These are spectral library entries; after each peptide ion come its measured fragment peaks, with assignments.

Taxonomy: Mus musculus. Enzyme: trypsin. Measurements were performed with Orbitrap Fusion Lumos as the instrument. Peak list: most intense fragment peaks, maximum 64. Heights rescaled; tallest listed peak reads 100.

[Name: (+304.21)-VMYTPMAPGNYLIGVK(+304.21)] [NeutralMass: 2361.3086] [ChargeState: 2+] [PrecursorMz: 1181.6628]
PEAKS
120.081 / 6
121.028 / 6
138.055 / 100
144.065 / 6
145.097 / 3
151.039 / 5
166.086 / 5
167.033 / 3
168.065 / 30
175.119 / 3
178.050 / 3
178.304 / 3
179.034 / 11
186.076 / 12
196.060 / 3
197.044 / 6
204.086 / 28
230.170 / 7
232.176 / 3
237.123 / 3
266.150 / 2
269.124 / 5 "internal PGN"
290.087 / 8
305.214 / 12 "cleaved tag"
323.224 / 11
332.097 / 6
366.139 / 6
376.288 / 9 "a1+"
388.287 / 3
404.193 / 3
404.283 / 25 "b1+"
432.186 / 4 "internal PGNY"
434.257 / 6
436.215 / 3
451.319 / 18 "y1+"
467.266 / 3
485.747 / 2
508.294 / 5
517.277 / 2
528.245 / 2
535.323 / 14 "b2+"
545.272 / 3 "internal PGNYL"
547.339 / 3
550.387 / 3 "y2+"
607.409 / 23 "y3+"
612.306 / 10
646.409 / 4
654.310 / 2
658.358 / 2 "internal PGNYLI"
670.339 / 2
670.394 / 4 "a3+"
698.386 / 14 "b3+"
720.494 / 7 "y4+"
771.443 / 3 "a4+"
799.434 / 22 "b4+"
833.576 / 4 "y5+"
976.541 / 4
1027.527 / 6 "b6+"
1077.476 / 2
1098.561 / 9 "b7+"
1264.754 / 8 "y9+"
1289.612 / 2
1563.884 / 3 "y12+"
1621.888 / 2
Estimated confidence: near certain, 99%

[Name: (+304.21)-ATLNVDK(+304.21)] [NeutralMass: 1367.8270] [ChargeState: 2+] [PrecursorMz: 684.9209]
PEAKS
175.119 / 20
230.170 / 90
232.140 / 24
232.177 / 16
233.180 / 32
248.194 / 9
305.214 / 72 "cleaved tag"
323.225 / 20
348.257 / 16 "a1+"
362.236 / 10
365.236 / 71
376.251 / 45 "b1+"
378.268 / 11
388.288 / 22
404.283 / 11
406.262 / 71
451.320 / 98 "y1+"
477.299 / 30 "b2+"
491.353 / 12
501.336 / 18
508.342 / 38
519.308 / 15
519.346 / 56
534.285 / 48
556.304 / 10
566.346 / 26 "y2+"
590.384 / 12 "b3+"
604.437 / 9
605.395 / 14
622.385 / 100
631.338 / 24
632.430 / 52
663.678 / 47
664.013 / 44
665.417 / 14 "y3+"
675.917 / 11 "precursor-H2O++"
704.426 / 30 "b4+"
720.383 / 8
728.391 / 9
737.411 / 89
747.456 / 75
754.368 / 12
761.435 / 21
764.392 / 13
779.458 / 23 "y4+"
803.494 / 20 "b5+"
850.495 / 34
861.496 / 16
892.540 / 13 "y5+"
914.449 / 10
918.522 / 28 "b6+"
936.531 / 10
963.579 / 16
993.589 / 19 "y6+"
1064.627 / 21
1139.668 / 20
1190.680 / 13
1193.682 / 11
1207.697 / 30
1208.694 / 86
1211.590 / 14
1228.593 / 26
1343.749 / 21
1351.821 / 25
Estimated confidence: near certain, 99%